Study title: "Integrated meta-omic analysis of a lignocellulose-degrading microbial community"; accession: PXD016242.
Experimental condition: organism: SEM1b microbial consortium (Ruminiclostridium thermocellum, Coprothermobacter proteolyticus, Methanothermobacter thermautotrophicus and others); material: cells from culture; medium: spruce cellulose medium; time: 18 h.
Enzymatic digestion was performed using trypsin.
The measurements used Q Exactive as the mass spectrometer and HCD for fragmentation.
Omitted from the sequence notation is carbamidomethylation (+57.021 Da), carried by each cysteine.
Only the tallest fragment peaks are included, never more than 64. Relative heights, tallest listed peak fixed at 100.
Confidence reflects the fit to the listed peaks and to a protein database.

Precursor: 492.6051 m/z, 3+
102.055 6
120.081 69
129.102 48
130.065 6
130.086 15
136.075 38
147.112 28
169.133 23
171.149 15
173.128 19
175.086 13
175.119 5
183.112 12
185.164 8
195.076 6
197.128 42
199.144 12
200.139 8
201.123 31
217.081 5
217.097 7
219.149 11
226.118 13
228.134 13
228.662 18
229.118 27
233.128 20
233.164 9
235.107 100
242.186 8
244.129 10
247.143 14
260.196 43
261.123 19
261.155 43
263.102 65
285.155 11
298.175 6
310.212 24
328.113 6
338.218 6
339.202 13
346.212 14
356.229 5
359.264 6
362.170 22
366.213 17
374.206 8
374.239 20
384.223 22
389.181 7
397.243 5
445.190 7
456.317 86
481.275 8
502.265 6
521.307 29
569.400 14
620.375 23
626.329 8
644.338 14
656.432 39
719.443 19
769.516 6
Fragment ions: no assignments
Likeliest peptide: unknown
Neutral mass: 1474.793 Da